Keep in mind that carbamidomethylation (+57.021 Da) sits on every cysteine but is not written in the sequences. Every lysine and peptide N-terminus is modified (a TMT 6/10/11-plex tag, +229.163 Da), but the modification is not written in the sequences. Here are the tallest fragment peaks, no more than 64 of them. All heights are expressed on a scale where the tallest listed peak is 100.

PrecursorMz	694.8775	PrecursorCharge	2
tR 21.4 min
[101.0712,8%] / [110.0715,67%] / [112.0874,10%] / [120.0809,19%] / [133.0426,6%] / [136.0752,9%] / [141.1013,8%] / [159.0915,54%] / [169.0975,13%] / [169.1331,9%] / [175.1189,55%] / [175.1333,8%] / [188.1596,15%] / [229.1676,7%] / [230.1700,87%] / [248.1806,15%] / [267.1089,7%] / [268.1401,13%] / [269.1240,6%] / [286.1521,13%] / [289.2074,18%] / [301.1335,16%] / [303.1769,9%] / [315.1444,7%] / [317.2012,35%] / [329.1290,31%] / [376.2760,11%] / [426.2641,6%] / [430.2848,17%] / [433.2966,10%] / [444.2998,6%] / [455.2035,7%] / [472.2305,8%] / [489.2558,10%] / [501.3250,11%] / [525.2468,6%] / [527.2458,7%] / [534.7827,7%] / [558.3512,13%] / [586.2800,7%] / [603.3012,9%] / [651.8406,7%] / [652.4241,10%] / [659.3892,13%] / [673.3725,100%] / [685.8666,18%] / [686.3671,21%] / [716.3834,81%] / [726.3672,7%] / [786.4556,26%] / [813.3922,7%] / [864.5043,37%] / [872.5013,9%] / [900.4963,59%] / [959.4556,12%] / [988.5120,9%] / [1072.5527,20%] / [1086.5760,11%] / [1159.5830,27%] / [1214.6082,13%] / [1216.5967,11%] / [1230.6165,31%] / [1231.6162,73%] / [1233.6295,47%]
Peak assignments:
ion	m/z
y1 +R	175.1189
y2 +Q	303.1769
y3 +W	489.2558
y4 +N	603.3012
y5 +L	716.3834
y8 +IQD	1072.5527
b1 +S	317.2012
b2 +I	430.2848
b4 +QD	673.3725
b5 +L	786.4556
b6 +N	900.4963
b7 +W	1086.5760
y2-NH3	286.1521
y3-NH3	472.2305
y6-H2O	813.3922
a1	289.2074
a6	872.5013
parent-H2O^2	685.8666
parent-NH3^2	686.3671
int. WQ	315.1444
immonium Q	101.0712
immonium R-NH3	112.0874
immonium W	159.0915
cleaved tag	230.1700
Peptide matches: {"SIQDLNWQR": "very strong, 99%"}
Modified residues: only the fixed ones
Theoretical neutral mass: 1387.7411 Da
Bonds covered: 7 of 8
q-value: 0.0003
Stretches of unproven order: Q3-D4

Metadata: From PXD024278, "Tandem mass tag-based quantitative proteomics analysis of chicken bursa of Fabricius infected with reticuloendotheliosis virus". Species: Gallus gallus. Sample conditions: strain: specific-pathogen-free chicken; material: bursa of Fabricius; fraction: 8. The digest was prepared with trypsin. Run on Q Exactive Plus, fragmented with HCD.